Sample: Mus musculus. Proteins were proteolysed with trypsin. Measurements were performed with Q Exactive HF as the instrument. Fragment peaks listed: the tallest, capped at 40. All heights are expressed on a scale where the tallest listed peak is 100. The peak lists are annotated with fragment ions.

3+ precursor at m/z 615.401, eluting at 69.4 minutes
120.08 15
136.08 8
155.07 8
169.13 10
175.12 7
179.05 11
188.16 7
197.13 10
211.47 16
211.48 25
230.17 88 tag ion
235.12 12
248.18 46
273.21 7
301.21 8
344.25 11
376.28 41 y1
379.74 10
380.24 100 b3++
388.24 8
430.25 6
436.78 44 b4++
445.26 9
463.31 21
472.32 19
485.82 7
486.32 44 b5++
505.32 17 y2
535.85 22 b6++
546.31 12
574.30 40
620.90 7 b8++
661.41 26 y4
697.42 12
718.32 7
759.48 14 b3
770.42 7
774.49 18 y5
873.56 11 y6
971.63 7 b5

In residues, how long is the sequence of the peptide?
11 residues in total.

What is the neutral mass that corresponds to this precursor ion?
Using (m/z − 1.00728) × 3, the mass is 1843.181 Da.

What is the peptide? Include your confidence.
(+229.16)-GK(+229.16)DIVVLGVEK(+229.16) (99%)

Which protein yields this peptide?
Proteasome subunit alpha type-7 (Psma7, Q9Z2U0), residues 37 to 47.

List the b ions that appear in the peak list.
b3, b4, b5, b6 and b8.